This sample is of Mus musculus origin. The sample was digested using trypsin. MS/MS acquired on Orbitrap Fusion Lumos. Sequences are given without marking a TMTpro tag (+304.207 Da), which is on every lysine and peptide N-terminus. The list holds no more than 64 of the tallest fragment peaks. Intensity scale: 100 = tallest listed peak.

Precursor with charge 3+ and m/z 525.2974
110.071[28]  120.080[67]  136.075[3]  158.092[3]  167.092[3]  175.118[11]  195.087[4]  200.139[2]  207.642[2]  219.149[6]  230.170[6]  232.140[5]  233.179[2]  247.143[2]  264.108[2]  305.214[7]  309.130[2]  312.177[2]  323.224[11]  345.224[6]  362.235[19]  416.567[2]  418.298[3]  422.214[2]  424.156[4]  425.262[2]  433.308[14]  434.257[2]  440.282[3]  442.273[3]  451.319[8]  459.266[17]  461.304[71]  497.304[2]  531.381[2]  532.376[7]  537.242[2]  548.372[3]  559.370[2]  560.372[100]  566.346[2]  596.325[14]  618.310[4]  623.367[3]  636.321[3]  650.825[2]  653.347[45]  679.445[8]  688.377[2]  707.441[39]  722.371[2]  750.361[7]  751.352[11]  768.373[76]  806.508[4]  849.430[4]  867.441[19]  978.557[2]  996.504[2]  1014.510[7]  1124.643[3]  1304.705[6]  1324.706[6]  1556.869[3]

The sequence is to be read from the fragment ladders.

The neutral mass calculated from the precursor m/z 525.2974 and charge 3+ is 1572.870 Da.

y series, reading in from the C-terminus, initial value water plus a proton (19.018):
y1 175.118: +156.100 = R
y2 232.140: +57.022 = G
y3 345.224: +113.084 = L/I
y4 459.266: +114.042 = N
y5 596.325: +137.059 = H
y6 653.347: +57.022 = G
y7 768.373: +115.026 = possibly D
y8 867.441: +99.068 = V
y9 1014.510: +147.069 = F
From the final y ion to the whole peptide (MH+): 559.37 = tentatively R + V, after taking off the terminal +304.21, order unknown

Reading the b ions from the N-terminus, with a proton (1.007) as the start:
b1 362.235: +361.228 = G with the terminal +304.21
b2 461.304: +99.069 = V
b3 560.372: +99.068 = V
b4 707.441: +147.069 = F
b5 806.508: +99.067 = V
b7 978.557: +172.049 = tentatively D + G, order unknown

What the steps support is GVVFV<gap 115.026>GHNLGR; they leave the rest open. Read L as L or I.

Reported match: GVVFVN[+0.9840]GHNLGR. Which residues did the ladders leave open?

Gap 115.026 -> N[+0.9840] (115.027)
Whole peptide: calculated 1572.870 Da, measured 1572.870.

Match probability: 0.99
Fragment matches: 560.37: b3, 768.37: y7, 461.30: b2, 120.08: F immonium, 653.35: y6, 707.44: b4, 110.07: H immonium, 867.44: y8, 362.24: b1, 459.27: y4, 433.31: a2, 596.33: y5, 751.35: y7-NH3, 175.12: y1, 679.45: a4, 532.38: a3, 1014.51: y9, 305.21: intact tag, 219.15: int. VF-CO, 345.22: y3, 232.14: y2, 424.16: int. N[+0.9840]GHN, 195.09: int. GH, 806.51: b5, 636.32: y6-NH3, 167.09: int. GH-CO, 158.09: y1-NH3, 247.14: int. VF, 309.13: int. GHN, 422.21: int. GHNL, 978.56: b7